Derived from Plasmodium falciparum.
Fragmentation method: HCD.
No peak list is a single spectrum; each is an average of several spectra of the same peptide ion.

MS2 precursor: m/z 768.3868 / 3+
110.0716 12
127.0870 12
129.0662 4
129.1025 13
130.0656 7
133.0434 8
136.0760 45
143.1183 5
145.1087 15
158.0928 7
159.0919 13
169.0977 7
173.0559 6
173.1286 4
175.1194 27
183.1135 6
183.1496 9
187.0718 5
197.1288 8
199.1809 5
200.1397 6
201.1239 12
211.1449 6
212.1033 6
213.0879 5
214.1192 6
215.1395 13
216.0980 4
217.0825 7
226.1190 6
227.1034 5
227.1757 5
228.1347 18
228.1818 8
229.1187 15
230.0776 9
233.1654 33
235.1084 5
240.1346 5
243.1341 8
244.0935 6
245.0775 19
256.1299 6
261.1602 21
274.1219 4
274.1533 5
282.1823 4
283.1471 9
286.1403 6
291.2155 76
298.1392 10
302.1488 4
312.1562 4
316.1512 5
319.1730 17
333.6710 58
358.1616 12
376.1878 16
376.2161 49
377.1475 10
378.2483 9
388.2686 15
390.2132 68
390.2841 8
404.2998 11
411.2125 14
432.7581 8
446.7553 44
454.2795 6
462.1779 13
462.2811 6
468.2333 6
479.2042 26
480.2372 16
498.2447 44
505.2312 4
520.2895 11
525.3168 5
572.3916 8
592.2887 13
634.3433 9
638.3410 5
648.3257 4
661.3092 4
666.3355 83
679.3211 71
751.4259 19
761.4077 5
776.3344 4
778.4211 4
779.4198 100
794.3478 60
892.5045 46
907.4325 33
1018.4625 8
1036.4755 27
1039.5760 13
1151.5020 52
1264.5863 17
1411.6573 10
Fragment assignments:
- 110.07: imm. H
- 133.04: imm. C(cam)
- 145.11: intact tag
- 158.09: y1-NH3
- 169.10: internal-PA
- 173.13: internal-SL-CO
- 175.12: y1
- 183.11: internal-SL-H2O
- 199.18: internal-II-CO
- 201.12: internal-SL
- 215.14: internal-EI-CO
- 217.08: internal-DE-CO
- 227.18: internal-II
- 229.12: internal-ID
- 233.17: internal-IF-CO
- 243.13: internal-EI
- 245.08: internal-DE
- 256.13: internal-SPA
- 261.16: internal-IF
- 274.12: internal-LC[Carbamidomethyl]
- 274.15: b1
- 282.18: internal-PAI
- 298.14: internal-IDS-H2O
- 302.15: y3-NH3
- 316.15: internal-IDS
- 319.17: y3
- 333.67: b5 2+
- 358.16: internal-IDE
- 376.19: internal-FID
- 390.21: b6 2+
- 411.21: b2
- 446.76: b7 2+
- 462.18: y4-NH3
- 479.20: y4
- 480.24: b3-H2O
- 498.24: b3
- 505.23: internal-FIDE
- 520.29: b8 2+
- 592.29: y5
- 634.34: b10 2+
- 638.34: a5
- 648.33: b5-H2O
- 661.31: y6-H2O
- 666.34: b5
- 679.32: y6
- 751.43: a6
- 761.41: b6-H2O
- 776.33: y7-H2O
- 779.42: b6
- 794.35: y7
- 892.50: b7
- 907.43: y8
- 1018.46: y9-H2O
- 1036.48: y9
- 1039.58: b8
- 1151.50: y10
- 1264.59: y11
- 1411.66: y12
Peptide call: [iTRAQ4plex]-EHSPAIIFIDEIDSLC[Carbamidomethyl]GSR
P(correct): 0.99
PTMs: an iTRAQ 4-plex tag on the N-terminus and carbamidomethylation on C16; Formula: C97[13C]3H159N26[15N]O33S; Monoisotopic mass: 2302.1385 Da; Share of listed intensity explained: 72%; Cleavages seen: 16 of 18; Order not fixed by the main ion series: P4-A5, G17-S18